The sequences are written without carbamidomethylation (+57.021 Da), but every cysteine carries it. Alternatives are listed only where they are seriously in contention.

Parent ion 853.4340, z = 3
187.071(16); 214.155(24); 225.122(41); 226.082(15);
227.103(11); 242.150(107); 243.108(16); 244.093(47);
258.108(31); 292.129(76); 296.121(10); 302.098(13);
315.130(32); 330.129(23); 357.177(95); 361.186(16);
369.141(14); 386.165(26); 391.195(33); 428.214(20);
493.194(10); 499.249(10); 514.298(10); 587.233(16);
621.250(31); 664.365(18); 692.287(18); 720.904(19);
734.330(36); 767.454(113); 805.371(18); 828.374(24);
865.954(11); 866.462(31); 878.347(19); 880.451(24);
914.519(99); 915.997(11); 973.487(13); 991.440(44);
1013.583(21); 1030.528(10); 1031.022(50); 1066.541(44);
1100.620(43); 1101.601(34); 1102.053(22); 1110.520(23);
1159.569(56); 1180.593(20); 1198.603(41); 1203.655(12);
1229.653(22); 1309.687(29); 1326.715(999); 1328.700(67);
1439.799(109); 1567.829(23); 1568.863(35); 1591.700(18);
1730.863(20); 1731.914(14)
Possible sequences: {"IQDAANDVYQ(deam)IPESVFPRPQAAK": 0.55, "IQDAAN(deam)DVYQIPESVFPRPQAAK": 0.35}
Localization is not certain.
Observed mass: 2557.280 Da
Fragment ions, assuming the first:
* 187.071 = int(DA)
* 214.155 = a2
* 225.122 = b2-NH3
* 227.103 = int(PE)
* 242.150 = b2
* 244.093 = int(QD)
* 258.108 = int(DAA)
* 315.130 = int(QDA)
* 357.177 = b3
* 386.165 = int(QDAA)
* 428.214 = b4
* 499.249 = b5
* 514.298 = y5
* 767.454 = y7
* 866.462 = y15++
* 914.519 = y8
* 915.997 = y16++
* 973.487 = y17++
* 1013.583 = y9
* 1030.528 = y18++
* 1100.620 = y10
* 1229.653 = y11
* 1309.687 = y12-NH3
* 1326.715 = y12
* 1439.799 = y13
* 1568.863 = y14
* 1731.914 = y15

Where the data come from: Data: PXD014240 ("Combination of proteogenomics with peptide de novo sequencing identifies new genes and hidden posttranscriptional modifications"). Species sampled: Sordaria macrospora. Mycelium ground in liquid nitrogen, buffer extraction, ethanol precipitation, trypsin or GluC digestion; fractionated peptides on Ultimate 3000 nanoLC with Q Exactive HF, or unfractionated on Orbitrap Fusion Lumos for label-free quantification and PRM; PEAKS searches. Proteins were cut into peptides with trypsin.